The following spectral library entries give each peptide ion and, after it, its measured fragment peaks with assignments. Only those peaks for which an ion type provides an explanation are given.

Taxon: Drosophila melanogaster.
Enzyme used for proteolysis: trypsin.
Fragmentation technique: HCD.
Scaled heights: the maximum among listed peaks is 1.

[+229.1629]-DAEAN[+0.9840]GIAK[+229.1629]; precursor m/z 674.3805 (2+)
201.087 / 0.03 (int. AE)
230.170 / 0.68 (tag ion)
345.198 / 0.46 (b1)
376.276 / 0.32 (y1)
388.240 / 0.14 (a2)
416.235 / 0.19 (b2)
447.314 / 0.31 (y2)
517.284 / 0.19 (a3)
545.278 / 0.55 (b3)
560.397 / 0.09 (y3)
588.320 / 0.11 (a4)
616.315 / 0.29 (b4)
617.420 / 1.00 (y4)
665.375 / 0.05 (precursor-H2O²⁺)
713.331 / 0.03 (b5-H2O)
715.419 / 0.04 (y5-NH3)
731.343 / 0.86 (b5)
732.447 / 0.31 (y5)
760.370 / 0.06 (a6)
788.365 / 0.23 (b6)
803.484 / 0.17 (y6)
873.454 / 0.11 (a7)
901.449 / 0.13 (b7)
932.525 / 0.06 (y7)
972.487 / 0.10 (b8)
1003.566 / 0.11 (y8)
Conf.: very high